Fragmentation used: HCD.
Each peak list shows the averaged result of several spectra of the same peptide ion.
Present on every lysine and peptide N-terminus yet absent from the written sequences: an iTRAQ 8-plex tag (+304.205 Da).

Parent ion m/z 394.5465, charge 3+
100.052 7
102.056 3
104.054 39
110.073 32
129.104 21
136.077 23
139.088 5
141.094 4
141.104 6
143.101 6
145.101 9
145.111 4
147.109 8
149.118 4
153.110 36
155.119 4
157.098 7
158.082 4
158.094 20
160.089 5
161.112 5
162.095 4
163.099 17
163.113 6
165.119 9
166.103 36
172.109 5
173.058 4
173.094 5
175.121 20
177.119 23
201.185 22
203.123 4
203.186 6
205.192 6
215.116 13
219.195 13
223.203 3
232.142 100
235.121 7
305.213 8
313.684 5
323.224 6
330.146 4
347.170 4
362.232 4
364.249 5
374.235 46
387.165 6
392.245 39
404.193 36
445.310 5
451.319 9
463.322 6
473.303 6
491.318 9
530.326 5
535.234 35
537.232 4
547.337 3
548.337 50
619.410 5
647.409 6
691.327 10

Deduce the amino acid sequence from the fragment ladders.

A precursor at m/z 394.5465 with charge 3+ means a neutral mass of 1180.618 Da.

We read the y series from the C-terminus, starting from water plus a proton (19.018):
y1 175.121: +156.103 = R
y2 232.142: +57.021 = G
y3 347.170: +115.028 = D
y4 404.193: +57.023 = G
y5 535.234: +131.041 = M
y? 691.327: +156.093 = a gap (could be R, or G + V, in either order)
MH+ minus the last y ion: 490.30 = a gap (could be W, or S + V, after taking off the terminal +304.21, in either order)

b series (read from the N-terminus; start 1.007, a proton):
b1 392.245: +391.238 = S with the terminal +304.21
b2 491.318: +99.073 = V
b3 548.337: +57.019 = G
b4 647.409: +99.072 = V

Peptide matched to the spectrum: SVGVMGDGR, computed mass 1180.618 Da.

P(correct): 99%
Identified fragments: 232.142 [y2] | 548.337 [b3] | 104.054 [immonium M] | 392.245 [b1] | 404.193 [y4] | 535.234 [y5] | 129.104 [int VG-CO] | 175.121 [y1] | 158.094 [y1-NH3] | 215.116 [y2-NH3] | 691.327 [y7] | 491.318 [b2] | 305.213 [tag ion] | 157.098 [int VG] | 647.409 [b4] | 473.303 [b2-H2O] | 463.322 [a2] | 387.165 [y4-NH3] | 619.410 [a4] | 530.326 [b3-H2O] | 347.170 [y3] | 173.058 [int GD] | 330.146 [y3-NH3]